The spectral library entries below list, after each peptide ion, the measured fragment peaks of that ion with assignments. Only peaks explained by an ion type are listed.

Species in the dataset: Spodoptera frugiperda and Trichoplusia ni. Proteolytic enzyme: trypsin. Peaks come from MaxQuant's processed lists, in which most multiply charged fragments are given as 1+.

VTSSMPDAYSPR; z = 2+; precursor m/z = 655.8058
136.076 = 34 Y immonium
158.092 = 4 y1-NH3+
173.129 = 26 a2+
175.119 = 24 y1+
183.113 = 12 b2-H2O+
201.123 = 23 b2+
255.145 = 11 y2-NH3+
270.145 = 8 b3-H2O+
272.172 = 8 y2+
284.126 = 7 internal-PDA
342.175 = 4 y3-NH3+
357.176 = 11 b4-H2O+
359.205 = 6 y3+
522.272 = 3 y4+
593.304 = 44 y5+
708.333 = 7 y6+
805.384 = 100 y7+
936.432 = 11 y8+
1023.458 = 13 y9+
1110.489 = 28 y10+
Estimated probability: 0.99

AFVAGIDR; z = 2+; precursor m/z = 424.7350
112.087 = 3 R-NH3 immonium
120.081 = 98 F immonium
129.066 = 2 internal-AG
143.118 = 13 internal-VA-CO
157.109 = 2 y1-H2O+
158.092 = 9 y1-NH3+
171.113 = 9 internal-VA
175.119 = 64 y1+
191.118 = 100 a2+
219.113 = 59 b2+
228.134 = 6 internal-VAG
242.149 = 3 internal-AGI
247.143 = 2 internal-FV
273.120 = 15 y2-NH3+
286.139 = 5 internal-GID
290.146 = 8 y2+
318.181 = 8 b3+
357.176 = 3 internal-AGID
386.204 = 2 y3-NH3+
403.230 = 2 y3+
443.225 = 4 y4-NH3+
460.251 = 40 y4+
514.262 = 4 y5-NH3+
531.289 = 80 y5+
613.333 = 2 y6-NH3+
630.357 = 61 y6+
777.424 = 2 y7+
Estimated probability: 0.99

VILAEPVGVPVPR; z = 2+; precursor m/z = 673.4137
157.134 = 7 internal-LA-CO
158.092 = 2 y1-NH3+
169.134 = 6 internal-PV-CO
173.092 = 1 internal-AE-CO
175.119 = 9 y1+
185.129 = 17 internal-LA
185.165 = 39 a2+
197.128 = 5 internal-PV
199.107 = 1 internal-EP-CO
199.180 = 3 internal-IL-CO
201.087 = 6 internal-AE
213.160 = 44 b2+
227.102 = 2 internal-EP
227.175 = 5 internal-IL
254.149 = 4 internal-PVG
255.146 = 11 y2-NH3+
272.172 = 9 y2+
298.212 = 4 internal-ILA
314.171 = 12 internal-LAE
326.244 = 17 b3+
353.218 = 7 internal-PVGV
369.286 = 2 a4+
397.281 = 5 b4+
410.755 = 3 y8++
427.254 = 3 internal-ILAE
451.269 = 4 y4-NH3+
468.293 = 24 y4+
567.367 = 2 y5+
624.384 = 13 y6+
723.451 = 4 y7+
820.503 = 100 y8+
931.536 = 2 y9-H2O+
949.548 = 17 y9+
1020.584 = 25 y10+
1133.667 = 19 y11+
Estimated probability: 0.99

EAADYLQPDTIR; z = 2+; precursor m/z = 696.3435
136.076 = 43 Y immonium
143.081 = 2 internal-AA
158.092 = 3 y1-NH3+
159.076 = 2 internal-AD-CO
173.092 = 27 a2+
175.119 = 27 y1+
183.076 = 15 b2-H2O+
187.071 = 11 internal-AD
201.087 = 25 b2+
213.087 = 2 internal-PD
226.118 = 10 internal-QP
242.149 = 6 internal-LQ
249.157 = 7 internal-YL-CO
251.101 = 10 internal-DY-CO
254.113 = 12 b3-H2O+
258.108 = 9 internal-AAD
277.155 = 6 internal-YL
279.097 = 9 internal-DY
314.134 = 6 internal-PDT
341.145 = 8 internal-QPD
350.133 = 12 internal-ADY
369.140 = 45 b4-H2O+
387.150 = 8 b4+
389.250 = 40 y3+
463.221 = 2 internal-ADYL
487.251 = 3 y4-NH3+
504.277 = 5 y4+
522.218 = 4 a5+
532.202 = 9 b5-H2O+
550.213 = 4 b5+
584.303 = 11 y5-NH3+
601.329 = 100 y5+
711.377 = 11 y6-H2O+
712.362 = 18 y6-NH3+
729.387 = 42 y6+
842.471 = 46 y7+
1005.534 = 27 y8+
1120.561 = 20 y9+
1191.598 = 13 y10+
Estimated probability: 0.99